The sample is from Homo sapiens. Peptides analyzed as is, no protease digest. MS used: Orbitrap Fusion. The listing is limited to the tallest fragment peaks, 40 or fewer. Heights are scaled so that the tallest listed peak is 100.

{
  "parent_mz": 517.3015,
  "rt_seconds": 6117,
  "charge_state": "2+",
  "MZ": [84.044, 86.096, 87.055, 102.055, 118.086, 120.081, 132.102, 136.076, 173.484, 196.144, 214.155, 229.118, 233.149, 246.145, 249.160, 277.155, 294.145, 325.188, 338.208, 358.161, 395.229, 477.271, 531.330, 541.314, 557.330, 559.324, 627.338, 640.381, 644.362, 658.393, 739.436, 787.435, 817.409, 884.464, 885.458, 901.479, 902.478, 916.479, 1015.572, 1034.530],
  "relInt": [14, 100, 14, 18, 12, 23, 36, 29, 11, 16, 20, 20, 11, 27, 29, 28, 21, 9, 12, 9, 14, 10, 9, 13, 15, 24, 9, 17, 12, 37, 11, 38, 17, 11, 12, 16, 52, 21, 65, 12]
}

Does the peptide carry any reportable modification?
No modifications to list.

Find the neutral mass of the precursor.
Computed: 1032.588 Da. Method: (m/z − 1.00728) × 2.

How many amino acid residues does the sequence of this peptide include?
Length: 9 residues.

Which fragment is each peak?
ion	m/z
y1 +L	132.102
y2 +T	233.149
y5 +PLN	557.330
y6 +S	644.362
b2 +YL	277.155
b4 +LS	477.271
y6-NH3	627.338
y7-H2O	739.436
a2	249.160
internal PLN	325.188
imm L/I	86.096
imm N	87.055
imm Y	136.076

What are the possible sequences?
1) YLLSPLNTL, 99%
Likely also present: QILGFVENL (2+, m/z 516.79): y2 246.145, b5 559.324, b6 658.393, b7 787.435, b8 901.479